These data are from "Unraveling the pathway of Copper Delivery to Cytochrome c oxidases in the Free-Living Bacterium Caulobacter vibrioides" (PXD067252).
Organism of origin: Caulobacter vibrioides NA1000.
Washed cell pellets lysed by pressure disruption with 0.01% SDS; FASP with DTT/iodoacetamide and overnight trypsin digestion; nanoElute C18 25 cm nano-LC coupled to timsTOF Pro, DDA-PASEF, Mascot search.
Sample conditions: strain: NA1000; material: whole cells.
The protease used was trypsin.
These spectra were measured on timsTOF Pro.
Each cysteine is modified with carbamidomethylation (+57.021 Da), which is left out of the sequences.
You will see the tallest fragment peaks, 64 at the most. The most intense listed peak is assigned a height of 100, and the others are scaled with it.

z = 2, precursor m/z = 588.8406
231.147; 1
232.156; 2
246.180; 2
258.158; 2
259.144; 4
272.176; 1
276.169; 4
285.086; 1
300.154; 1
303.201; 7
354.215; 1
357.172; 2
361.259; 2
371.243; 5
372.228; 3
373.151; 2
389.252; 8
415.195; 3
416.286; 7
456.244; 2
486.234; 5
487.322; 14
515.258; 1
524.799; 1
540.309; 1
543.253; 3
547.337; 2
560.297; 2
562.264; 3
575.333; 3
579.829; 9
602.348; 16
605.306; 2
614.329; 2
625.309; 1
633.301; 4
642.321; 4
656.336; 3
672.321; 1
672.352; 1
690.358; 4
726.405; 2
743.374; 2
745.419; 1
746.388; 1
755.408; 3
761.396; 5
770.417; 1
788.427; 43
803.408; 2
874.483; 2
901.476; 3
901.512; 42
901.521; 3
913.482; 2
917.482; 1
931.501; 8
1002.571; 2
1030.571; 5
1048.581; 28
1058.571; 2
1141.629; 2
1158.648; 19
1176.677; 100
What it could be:
- KFIWDALGVK [very high, 99%]
Modifications: none | Elemental formula: C58H89N13O13 | Calculated mass: 1175.6703 Da | Error: -3.1 ppm | Matched intensity: 82% | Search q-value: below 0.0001 | Species: Caulobacter vibrioides
Peak labels:
prec	1176.677
y7	788.427
y8	901.512
y9	1048.581
y6	602.348
y5	487.322
prec-H2O(2+)	579.829
b3	389.252
b8	931.501
y4	416.286
y3	303.201
b6	761.396
b3-H2O	371.243
b9	1030.571
int IWDA	486.234
b5	690.358
b2	276.169
b2-NH3	259.144
b4	575.333
int FIWD	562.264
b3-NH3	372.228
int IWD	415.195
int WDA	373.151
b8-H2O	913.482
b2-H2O	258.158
b7	874.483
a4	547.337
a3	361.259
y2	246.180
a9	1002.571
b5-H2O	672.352
int DAL	300.154
y9(2+)	524.799
y7-H2O	770.417